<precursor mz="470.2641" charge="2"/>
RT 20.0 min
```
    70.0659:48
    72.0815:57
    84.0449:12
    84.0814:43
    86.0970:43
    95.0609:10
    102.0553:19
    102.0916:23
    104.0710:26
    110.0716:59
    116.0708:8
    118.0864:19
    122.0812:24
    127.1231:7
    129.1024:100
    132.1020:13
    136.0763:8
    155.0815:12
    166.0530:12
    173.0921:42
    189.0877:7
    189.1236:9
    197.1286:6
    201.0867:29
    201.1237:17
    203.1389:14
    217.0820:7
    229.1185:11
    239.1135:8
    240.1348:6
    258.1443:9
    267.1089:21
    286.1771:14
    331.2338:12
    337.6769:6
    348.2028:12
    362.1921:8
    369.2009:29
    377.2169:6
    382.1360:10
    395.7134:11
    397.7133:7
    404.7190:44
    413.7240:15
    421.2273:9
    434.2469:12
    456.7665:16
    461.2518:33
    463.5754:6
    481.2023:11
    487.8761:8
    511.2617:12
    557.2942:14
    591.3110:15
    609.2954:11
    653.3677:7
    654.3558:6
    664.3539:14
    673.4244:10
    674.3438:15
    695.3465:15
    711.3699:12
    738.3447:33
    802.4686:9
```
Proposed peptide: HEDVKKAL, 90%
Monoisotopic mass: 938.5185 Da
Error: -5.2 ppm
Species: Homo sapiens
Neutral mass: 938.514 Da
Order not shown by the fragments: none
Peak assignments: 132.1020 y1, 203.1389 y2, 331.2338 y3, 673.4244 y6, 802.4686 y7, 267.1089 b2, 382.1360 b3, 481.2023 b4, 609.2954 b5, 369.2009 b6²⁺, 404.7190 b7²⁺, 395.7134 b7-H2O²⁺, 239.1135 a2, 72.0815 V immonium, 84.0449 E-H2O immonium, 84.0814 K-NH3 immonium, 86.0970 L/I immonium, 102.0553 E immonium, 110.0716 H immonium

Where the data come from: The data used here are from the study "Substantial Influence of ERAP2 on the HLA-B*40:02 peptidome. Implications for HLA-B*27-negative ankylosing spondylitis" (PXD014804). The sample derives from Homo sapiens. Recorded for this sample: strain: HMy2.C1R transfected with HLA-B*40:02; material: B lymphoblastoid cells; extract: HLA class I-bound peptides (W6/32 immunoaffinity, acid elution). Digestion: none; peptides measured without protease treatment. The peptide ions were fragmented by HCD; the mass spectrometer was Q Exactive.